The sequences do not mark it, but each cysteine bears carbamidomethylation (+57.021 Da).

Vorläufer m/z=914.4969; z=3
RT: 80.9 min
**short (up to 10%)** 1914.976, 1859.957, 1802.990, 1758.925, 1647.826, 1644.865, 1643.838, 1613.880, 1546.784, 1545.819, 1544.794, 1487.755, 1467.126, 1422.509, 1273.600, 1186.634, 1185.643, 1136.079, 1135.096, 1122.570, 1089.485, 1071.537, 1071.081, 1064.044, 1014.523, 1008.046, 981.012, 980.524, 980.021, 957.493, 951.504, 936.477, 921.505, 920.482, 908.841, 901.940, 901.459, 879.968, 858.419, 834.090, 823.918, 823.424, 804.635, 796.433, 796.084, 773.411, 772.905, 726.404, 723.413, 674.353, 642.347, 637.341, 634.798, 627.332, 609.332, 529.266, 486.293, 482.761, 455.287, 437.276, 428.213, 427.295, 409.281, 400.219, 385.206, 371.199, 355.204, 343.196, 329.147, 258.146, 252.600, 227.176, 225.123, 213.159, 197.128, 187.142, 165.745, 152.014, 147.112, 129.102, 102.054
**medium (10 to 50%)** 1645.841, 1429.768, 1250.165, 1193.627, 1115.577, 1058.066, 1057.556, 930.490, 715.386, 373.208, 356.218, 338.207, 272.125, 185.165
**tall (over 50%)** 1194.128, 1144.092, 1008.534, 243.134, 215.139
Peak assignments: 147.11 (y1); 373.21 (y3); 486.29 (y4); 674.35 (y6); 1057.56 (y9); 1185.64 (y10); 1429.77 (y12); 715.39 (y12++); 1544.79 (y13); 772.91 (y13++); 1645.84 (y14); 823.42 (y14++); 1758.93 (y15); 879.97 (y15++); 1859.96 (y16); 930.49 (y16++); 980.02 (y17++); 1008.53 (y18++); 1058.07 (y19++); 1115.58 (y20++); 1144.09 (y21++); 1193.63 (y22++); 796.08 (y22+++); 1250.17 (y23++); 243.13 (b2); 356.22 (b3); 455.29 (b4); 627.33 (b6); 726.40 (b7); 129.10 (y1-H2O); 258.15 (y2-H2O); 1135.10 (y21-H2O++); 225.12 (b2-H2O); 338.21 (b3-H2O); 437.28 (b4-H2O); 102.05 (a1); 215.14 (a2); 185.17 (LV-CO internal); 213.16 (LV internal); 227.18 (IL internal); 272.13 (VGD internal); 329.15 (GDVG internal); 385.21 (LVGD internal); 980.52 (y17++ isotope); 1194.13 (y22++ isotope)
Peptide: EILVGDVGVTITDPFKHFVGMLPEK (secure, 99%)
Modifications: none
Elemental formula: C127H201N29O36S
Theoretical neutral mass: 2740.4510 Da
Precursor mass error: +6.5 ppm
Explained intensity: 82%
Cleavages seen: 18 of 24
Protein match: Destrin (DSTN, P60981)
Protein positions: 54-78
Species: Homo sapiens

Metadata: This one is from Homo sapiens. Digestion of the proteins employed trypsin. Fragmentation = HCD.